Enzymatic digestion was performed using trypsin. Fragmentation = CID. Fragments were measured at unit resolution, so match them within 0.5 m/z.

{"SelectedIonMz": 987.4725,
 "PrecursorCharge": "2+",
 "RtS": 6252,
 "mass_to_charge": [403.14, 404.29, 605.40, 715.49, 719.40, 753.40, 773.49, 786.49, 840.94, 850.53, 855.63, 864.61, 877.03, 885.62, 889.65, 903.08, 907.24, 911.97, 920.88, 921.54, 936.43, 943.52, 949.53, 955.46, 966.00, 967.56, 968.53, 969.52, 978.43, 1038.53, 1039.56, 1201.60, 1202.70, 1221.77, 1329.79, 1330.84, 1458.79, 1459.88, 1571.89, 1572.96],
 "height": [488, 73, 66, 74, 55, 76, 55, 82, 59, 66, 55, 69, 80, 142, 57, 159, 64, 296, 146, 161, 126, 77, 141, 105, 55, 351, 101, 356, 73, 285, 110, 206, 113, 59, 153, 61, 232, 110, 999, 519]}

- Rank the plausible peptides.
    GGASEHITTLAYQELPTAD, 0.99

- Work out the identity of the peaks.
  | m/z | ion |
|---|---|
| 403.14 | y4 |
| 404.29 | y4 13C |
| 753.40 | b8 |
| 773.49 | y7 |
| 786.49 | b15++ |
| 885.62 | b17++ |
| 936.43 | y8 |
| 949.53 | b10-H2O |
| 967.56 | b10 |
| 968.53 | b10 13C |
| 978.43 | precursor-H2O++ |
| 1038.53 | b11 |
| 1039.56 | b11 13C |
| 1201.60 | b12 |
| 1202.70 | b12 13C |
| 1221.77 | y11 |
| 1329.79 | b13 |
| 1330.84 | b13 13C |
| 1458.79 | b14 |
| 1459.88 | b14 13C |
| 1571.89 | b15 |

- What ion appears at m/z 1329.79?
  Ion: b13. m/z: 1329.79. Corresponds to the first 13 residues (GGASEHITTLAYQ), charge 1+.

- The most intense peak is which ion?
  Peak at m/z 1571.89, assigned b15: the first 15 residues (GGASEHITTLAYQEL), charge 1+.

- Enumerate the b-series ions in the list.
  b8, b10, b11, b12, b13, b14, b15 and b17.

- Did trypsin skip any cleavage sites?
  It has none.